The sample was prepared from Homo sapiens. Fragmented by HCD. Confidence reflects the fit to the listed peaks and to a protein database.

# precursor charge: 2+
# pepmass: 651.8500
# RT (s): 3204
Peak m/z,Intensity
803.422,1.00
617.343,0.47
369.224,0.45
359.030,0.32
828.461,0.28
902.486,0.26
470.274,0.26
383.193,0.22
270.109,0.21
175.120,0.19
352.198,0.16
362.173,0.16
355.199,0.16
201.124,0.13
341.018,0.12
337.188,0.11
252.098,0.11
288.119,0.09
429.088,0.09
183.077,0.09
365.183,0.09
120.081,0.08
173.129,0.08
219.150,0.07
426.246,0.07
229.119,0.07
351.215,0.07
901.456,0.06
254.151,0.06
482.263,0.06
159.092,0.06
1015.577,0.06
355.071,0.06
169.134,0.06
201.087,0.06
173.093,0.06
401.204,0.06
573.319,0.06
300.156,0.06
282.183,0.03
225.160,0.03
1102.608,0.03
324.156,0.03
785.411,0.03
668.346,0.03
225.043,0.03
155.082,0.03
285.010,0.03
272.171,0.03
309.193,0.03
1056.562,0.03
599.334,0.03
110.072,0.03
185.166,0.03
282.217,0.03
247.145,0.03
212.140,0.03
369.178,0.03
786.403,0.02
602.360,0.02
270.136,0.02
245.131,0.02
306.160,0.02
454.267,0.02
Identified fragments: 175.120 = y1 +R, 272.171 = y2 +P, 369.224 = y3 +P, 470.274 = y4 +T, 617.343 = y5 +F, 803.422 = y6 +W, 902.486 = y7 +V, 1015.577 = y8 +L, 1102.608 = y9 +S, 201.087 = b2 +EA, 288.119 = b3 +S, 401.204 = b4 +L, 351.215 = y3-H2O, 352.198 = y3-NH3, 599.334 = y5-H2O, 785.411 = y6-H2O, 786.403 = y6-NH3, 183.077 = b2-H2O, 270.109 = b3-H2O, 383.193 = b4-H2O, 482.263 = b5-H2O, 668.346 = b6-H2O, 173.093 = a2, 173.129 = int. SL-CO, 201.124 = int. SL, 120.081 = F immonium, 159.092 = W immonium
Call: EASLVWFTPPR - 90%
Precursor mass error: +6.6 ppm; Share of listed intensity explained: 63%; Organism: Homo sapiens